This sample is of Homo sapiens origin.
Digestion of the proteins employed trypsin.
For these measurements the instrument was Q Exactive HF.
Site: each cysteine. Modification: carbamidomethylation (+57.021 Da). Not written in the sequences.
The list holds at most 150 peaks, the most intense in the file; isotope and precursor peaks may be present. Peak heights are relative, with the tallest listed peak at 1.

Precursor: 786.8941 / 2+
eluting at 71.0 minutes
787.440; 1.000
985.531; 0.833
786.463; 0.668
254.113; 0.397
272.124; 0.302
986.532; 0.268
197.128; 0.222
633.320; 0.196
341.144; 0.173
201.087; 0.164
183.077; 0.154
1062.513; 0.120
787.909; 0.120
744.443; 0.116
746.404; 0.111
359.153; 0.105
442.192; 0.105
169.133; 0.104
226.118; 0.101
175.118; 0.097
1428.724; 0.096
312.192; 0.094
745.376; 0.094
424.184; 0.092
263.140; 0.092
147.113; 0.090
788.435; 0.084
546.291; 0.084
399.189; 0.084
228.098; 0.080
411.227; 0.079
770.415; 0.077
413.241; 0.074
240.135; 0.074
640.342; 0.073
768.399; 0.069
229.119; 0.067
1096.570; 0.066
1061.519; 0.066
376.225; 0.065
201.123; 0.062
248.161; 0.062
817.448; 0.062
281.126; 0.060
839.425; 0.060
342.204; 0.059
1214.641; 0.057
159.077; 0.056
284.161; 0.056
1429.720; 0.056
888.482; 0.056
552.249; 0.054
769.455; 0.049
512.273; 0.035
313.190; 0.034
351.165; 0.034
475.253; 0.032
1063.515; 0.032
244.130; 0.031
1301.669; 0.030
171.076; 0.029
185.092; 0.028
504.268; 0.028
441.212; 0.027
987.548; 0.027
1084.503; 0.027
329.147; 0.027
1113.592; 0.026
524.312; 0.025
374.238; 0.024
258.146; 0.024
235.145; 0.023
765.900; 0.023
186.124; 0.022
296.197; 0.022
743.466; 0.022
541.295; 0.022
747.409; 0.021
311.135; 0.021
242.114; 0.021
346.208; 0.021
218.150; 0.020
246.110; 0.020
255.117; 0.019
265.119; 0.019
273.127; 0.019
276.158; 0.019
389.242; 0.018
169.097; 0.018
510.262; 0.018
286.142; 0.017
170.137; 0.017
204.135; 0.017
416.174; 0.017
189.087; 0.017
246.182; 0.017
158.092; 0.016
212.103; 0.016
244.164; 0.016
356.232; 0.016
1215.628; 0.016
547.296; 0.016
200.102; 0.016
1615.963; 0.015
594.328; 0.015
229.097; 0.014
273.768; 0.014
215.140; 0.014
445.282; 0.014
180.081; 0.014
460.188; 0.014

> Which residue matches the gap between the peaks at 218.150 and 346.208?
A difference of 128.058 is observed; it matches glutamine (Q), residue mass 128.059.

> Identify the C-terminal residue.
The residue is lysine (K).

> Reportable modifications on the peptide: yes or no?
Yes. Modification list: acetylation on the N-terminus.

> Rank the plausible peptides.
[+42.0106]-ASASTQPAALSAEQAK
Posterior probability: 0.99
Runners-up: none in contention

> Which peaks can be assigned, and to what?
- y1, 147.113
- internal SA, 159.077
- internal PA, 169.097
- internal ST-H2O, 171.076
- b2-H2O, 183.077
- internal ST, 189.087
- internal QA, 200.102
- b2, 201.087
- y2-NH3, 201.123
- y2, 218.150
- internal QP, 226.118
- internal SAS-H2O, 228.098
- internal PAA, 240.135
- a3, 244.130
- internal SAS, 246.110
- b3-H2O, 254.113
- b3-H2O isotope, 255.117
- b3, 272.124
- b3 isotope, 273.127
- internal AEQ-H2O, 311.135
- internal AEQ, 329.147
- b4-H2O, 341.144
- y3, 346.208
- b4, 359.153
- b5-H2O, 442.192
- y4, 475.253
- y5, 546.291
- y5 isotope, 547.296
- y6, 633.320
- y7, 746.404
- y7 isotope, 747.409
- y8, 817.448
- y9, 888.482
- y10, 985.531
- y10 isotope, 986.532
- y11-NH3, 1096.570
- y11, 1113.592
- y12, 1214.641
- y13, 1301.669